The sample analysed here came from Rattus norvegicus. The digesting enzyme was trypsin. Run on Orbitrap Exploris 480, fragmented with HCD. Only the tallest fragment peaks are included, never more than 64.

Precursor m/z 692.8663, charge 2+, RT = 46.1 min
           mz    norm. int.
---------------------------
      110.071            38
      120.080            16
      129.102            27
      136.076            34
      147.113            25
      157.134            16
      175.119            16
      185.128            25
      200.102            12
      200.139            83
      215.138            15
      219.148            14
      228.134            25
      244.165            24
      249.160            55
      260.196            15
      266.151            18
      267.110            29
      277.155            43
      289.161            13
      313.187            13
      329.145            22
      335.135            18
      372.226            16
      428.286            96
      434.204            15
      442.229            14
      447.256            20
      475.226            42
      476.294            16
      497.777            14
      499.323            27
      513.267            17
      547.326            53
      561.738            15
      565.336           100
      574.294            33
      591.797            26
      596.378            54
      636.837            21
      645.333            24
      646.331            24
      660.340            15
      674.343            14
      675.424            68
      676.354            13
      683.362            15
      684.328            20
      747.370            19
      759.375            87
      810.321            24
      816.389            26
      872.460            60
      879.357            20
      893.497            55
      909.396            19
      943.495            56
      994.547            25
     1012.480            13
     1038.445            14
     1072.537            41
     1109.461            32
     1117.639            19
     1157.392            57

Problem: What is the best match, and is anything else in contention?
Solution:
1. LAQEAINAVGEGGR	high, 99%

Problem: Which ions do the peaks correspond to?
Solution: 157.134 = a2, 175.119 = y1, 185.128 = b2, 228.134 = internal AVG, 289.161 = y3, 313.187 = b3, 329.145 = internal AQE, 442.229 = b4, 475.226 = y5, 513.267 = b5, 574.294 = y6, 591.797 = y12-H2O++, 645.333 = y7, 759.375 = y8, 872.460 = y9, 943.495 = y10, 1072.537 = y11

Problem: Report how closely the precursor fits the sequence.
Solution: With a calculated m/z of 692.8626, the error comes to +5.3 ppm.